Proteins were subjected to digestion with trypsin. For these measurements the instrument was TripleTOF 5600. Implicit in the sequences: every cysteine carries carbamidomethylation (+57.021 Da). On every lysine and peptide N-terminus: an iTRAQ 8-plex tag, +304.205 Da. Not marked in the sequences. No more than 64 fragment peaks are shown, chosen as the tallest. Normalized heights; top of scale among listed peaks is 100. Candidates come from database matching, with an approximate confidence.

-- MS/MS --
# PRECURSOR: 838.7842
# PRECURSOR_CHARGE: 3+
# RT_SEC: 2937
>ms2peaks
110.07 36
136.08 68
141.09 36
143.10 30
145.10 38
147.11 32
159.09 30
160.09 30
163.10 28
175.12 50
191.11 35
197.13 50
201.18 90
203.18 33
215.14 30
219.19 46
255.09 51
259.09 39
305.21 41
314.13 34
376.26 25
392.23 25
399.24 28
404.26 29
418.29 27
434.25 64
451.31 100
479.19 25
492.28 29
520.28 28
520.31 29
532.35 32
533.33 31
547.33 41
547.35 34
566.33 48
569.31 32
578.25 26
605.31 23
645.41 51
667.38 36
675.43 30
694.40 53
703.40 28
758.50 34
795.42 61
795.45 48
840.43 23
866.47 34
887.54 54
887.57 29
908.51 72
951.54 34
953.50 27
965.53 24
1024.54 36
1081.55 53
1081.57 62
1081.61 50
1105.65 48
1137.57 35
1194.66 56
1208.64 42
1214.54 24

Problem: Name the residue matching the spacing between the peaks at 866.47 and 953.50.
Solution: Peak-to-peak difference 87.03; matches serine (S), residue mass 87.03.

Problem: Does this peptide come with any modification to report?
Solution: No, there is none to report.

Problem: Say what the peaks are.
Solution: 136.08: imm(Y), 175.12: y1, 520.31: b2, 667.38: b3, 795.42: b4, 866.47: y7, 908.51: b5, 953.50: y8, 965.53: b6, 1024.54: y9, 1081.55: y10, 1194.66: y11

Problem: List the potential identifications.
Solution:
  SQFQLGNGALLGASYIQSVTR, 99%

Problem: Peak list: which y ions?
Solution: y1, y7, y8, y9, y10 and y11.